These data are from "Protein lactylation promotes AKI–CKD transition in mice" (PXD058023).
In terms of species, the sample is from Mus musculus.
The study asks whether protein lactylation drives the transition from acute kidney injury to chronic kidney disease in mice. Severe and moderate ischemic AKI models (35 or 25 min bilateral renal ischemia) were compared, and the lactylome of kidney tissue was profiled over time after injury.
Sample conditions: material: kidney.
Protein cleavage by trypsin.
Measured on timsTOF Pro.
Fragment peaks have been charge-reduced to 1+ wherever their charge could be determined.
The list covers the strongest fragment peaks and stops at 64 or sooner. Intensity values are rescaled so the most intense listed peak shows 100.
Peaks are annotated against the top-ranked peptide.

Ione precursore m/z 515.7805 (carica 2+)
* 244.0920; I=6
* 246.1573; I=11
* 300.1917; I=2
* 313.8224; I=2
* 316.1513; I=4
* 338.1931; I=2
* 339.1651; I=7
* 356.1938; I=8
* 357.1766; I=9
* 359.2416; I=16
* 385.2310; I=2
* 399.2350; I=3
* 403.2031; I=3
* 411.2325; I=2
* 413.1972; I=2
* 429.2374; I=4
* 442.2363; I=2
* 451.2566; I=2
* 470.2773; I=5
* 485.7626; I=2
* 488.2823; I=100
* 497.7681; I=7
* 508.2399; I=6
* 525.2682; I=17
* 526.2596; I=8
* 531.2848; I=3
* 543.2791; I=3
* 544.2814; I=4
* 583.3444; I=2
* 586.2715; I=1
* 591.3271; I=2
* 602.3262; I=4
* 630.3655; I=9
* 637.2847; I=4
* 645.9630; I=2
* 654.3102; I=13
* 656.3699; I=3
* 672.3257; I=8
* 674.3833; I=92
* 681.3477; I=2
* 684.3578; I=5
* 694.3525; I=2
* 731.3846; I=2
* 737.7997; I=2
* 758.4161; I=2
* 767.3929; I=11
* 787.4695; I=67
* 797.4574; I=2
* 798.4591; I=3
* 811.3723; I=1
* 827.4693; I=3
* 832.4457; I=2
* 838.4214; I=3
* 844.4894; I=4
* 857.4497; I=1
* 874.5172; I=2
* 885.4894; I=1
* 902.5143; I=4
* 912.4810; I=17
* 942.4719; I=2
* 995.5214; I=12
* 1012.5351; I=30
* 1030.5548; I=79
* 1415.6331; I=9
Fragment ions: 246.16 [y2 +AR], 359.24 [y3 +I], 488.28 [y4 +E], 674.38 [y5 +K[Carboxymethyl]], 787.47 [y6 +L], 451.26 [y7++ +N], 244.09 [b2 +EN], 357.18 [b3 +L], 543.28 [b4 +K[Carboxymethyl]], 672.33 [b5 +E], 470.28 [y4-H2O], 656.37 [y5-H2O], 385.23 [y6-H2O++], 339.17 [b3-H2O], 525.27 [b4-H2O], 526.26 [b4-NH3], 654.31 [b5-H2O], 767.39 [b6-H2O], 838.42 [b7-H2O], 1030.55 [precursor], 300.19 [int LK[Carboxymethyl]], 316.15 [int K[Carboxymethyl]E], 429.24 [int LK[Carboxymethyl]E]
Top hit: ENLK[Carboxymethyl]EIAR, 0.75